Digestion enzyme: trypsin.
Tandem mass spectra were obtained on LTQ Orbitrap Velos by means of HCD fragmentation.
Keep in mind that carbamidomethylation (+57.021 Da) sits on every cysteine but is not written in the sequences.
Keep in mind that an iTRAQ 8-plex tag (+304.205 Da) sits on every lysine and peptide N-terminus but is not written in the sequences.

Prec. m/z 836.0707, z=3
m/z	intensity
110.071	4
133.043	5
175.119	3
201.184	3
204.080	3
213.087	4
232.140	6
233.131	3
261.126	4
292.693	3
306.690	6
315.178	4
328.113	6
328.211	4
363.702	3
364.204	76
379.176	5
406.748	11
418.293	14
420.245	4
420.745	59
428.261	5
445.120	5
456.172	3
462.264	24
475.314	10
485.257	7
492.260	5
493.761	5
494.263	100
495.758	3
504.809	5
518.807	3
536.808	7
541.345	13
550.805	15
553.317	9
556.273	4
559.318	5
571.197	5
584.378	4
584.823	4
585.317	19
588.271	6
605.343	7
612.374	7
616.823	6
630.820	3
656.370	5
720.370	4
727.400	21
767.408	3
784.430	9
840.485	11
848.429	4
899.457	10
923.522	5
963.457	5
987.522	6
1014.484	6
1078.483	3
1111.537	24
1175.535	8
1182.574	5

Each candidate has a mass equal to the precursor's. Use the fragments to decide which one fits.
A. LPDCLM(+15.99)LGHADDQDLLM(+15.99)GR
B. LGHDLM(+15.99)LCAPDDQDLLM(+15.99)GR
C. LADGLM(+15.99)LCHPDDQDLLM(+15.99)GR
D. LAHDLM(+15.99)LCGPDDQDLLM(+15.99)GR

Answer: B (LGHDLM(+15.99)LCAPDDQDLLM(+15.99)GR).

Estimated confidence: very high, 99%
Assignments: 175.119 is y1; 232.140 is y2; 379.176 is y3; 492.260 is y4; 605.343 is y5; 720.370 is y6; 848.429 is y7; 963.457 is y8; 1078.483 is y9; 1175.535 is y10; 588.271 is y10^2; 418.293 is b1; 475.314 is b2; 612.374 is b3; 306.690 is b3^2; 727.400 is b4; 364.204 is b4^2; 840.485 is b5; 420.745 is b5^2; 987.522 is b6; 494.263 is b6^2; 550.805 is b7^2; 630.820 is b8^2; 315.178 is y3-CH4SO; 428.261 is y4-CH4SO; 541.345 is y5-CH4SO; 656.370 is y6-CH4SO; 784.430 is y7-CH4SO; 899.457 is y8-CH4SO; 1014.484 is y9-CH4SO; 1111.537 is y10-CH4SO; 556.273 is y10-CH4SO^2; 1182.574 is y11-CH4SO; 923.522 is b6-CH4SO; 485.257 is b6-H2O^2; 584.378 is a3; 213.087 is internal PD; 233.131 is internal LM(+15.99)-CO; 261.126 is internal LM(+15.99); 328.113 is internal PDD; 456.172 is internal PDDQ; 571.197 is internal PDDQD; 110.071 is imm H; 133.043 is imm C(cam)